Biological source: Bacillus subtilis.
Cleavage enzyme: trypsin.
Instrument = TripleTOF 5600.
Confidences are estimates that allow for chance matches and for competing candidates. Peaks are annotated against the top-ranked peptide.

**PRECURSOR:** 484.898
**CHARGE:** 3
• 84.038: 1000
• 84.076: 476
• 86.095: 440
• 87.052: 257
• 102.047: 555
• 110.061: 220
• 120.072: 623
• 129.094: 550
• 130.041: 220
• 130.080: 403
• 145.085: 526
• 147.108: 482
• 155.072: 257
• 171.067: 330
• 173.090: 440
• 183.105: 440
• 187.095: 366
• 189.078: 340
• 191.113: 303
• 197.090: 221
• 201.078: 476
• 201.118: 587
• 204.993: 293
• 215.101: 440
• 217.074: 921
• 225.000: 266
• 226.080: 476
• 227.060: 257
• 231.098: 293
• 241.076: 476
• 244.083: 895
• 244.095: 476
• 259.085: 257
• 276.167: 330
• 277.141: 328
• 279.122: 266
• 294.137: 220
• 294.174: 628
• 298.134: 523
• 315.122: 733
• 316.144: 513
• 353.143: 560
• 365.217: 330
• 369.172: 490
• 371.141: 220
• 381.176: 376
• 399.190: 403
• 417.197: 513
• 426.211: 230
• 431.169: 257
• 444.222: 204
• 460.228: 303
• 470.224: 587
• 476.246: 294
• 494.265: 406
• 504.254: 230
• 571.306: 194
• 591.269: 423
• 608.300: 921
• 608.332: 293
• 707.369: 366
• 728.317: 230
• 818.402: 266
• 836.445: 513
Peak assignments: 608.300 y5, 470.224 b5-H2O, 417.197 b4, 591.269 y5-NH3, 399.190 b4-H2O, 707.369 y6, 365.217 y3, 476.246 y4-H2O, 818.402 y7-H2O
Potential peptides: {"TDVTAEEVNEAFK": "fairly confident, 90%"}
Monoisotopic mass: 1451.6780 Da
Explained intensity: 15%
Bonds covered: 4 of 12
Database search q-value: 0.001
Source protein: Glyceraldehyde-3-phosphate dehydrogenase 2 (gapB, O34425)
Organism: Bacillus subtilis
Observed mass: 1451.672 Da
Order not shown by the fragments: T1-T4, A5-E7, N9-E10, A11-K13